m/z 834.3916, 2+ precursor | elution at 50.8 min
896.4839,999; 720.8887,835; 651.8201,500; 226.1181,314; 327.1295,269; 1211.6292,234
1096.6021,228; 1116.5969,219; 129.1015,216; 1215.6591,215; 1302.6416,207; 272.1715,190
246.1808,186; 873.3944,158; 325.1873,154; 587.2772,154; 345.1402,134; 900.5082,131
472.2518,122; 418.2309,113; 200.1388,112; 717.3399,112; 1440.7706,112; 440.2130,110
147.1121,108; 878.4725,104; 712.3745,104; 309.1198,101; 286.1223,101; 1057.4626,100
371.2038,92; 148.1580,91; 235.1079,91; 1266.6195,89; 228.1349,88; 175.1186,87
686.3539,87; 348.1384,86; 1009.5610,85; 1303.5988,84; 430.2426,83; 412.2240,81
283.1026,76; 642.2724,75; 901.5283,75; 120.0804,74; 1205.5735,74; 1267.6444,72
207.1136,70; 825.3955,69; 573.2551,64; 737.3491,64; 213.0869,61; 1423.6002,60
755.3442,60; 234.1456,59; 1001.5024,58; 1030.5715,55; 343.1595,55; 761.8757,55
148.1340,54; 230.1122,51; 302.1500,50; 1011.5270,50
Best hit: FSMPGFKGEGPDGDVK
Confidence: 99%
Modifications: none
Formula: C74H110N18O24S
Precursor error: +1.5 ppm
Matched intensity: 29%
Observed mass: 1666.769 Da
Residues the ladder does not order: F1-S2, G5-F6, G8-D12, G13-D14
Fragment matches: {"imm. F": 120.0804, "y(1)-H2O": 129.1015, "y(1)": 147.1121, "a(2)": 207.1136, "b(2)": 235.1079, "y(2)": 246.1808, "internal MPG": 286.1223, "internal PGF": 302.1500, "internal GPDG": 327.1295, "b(3)-H2O": 348.1384, "y(4)": 418.2309, "internal PGFK": 430.2426, "y(13)^2+": 651.8201, "y(14)^2+": 717.3399, "prec-H2O^2+": 825.3955, "y(9)": 873.3944, "y(10)": 1001.5024, "y(12)": 1205.5735, "y(13)": 1302.6416}

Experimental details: The sample comes from Homo sapiens. The sample: strain: HaCaT; material: keratinocyte cell lysate; medium: DMEM with 10% fetal bovine serum. The digesting enzyme was trypsin. Instrument = Orbitrap Fusion; fragmentation = HCD.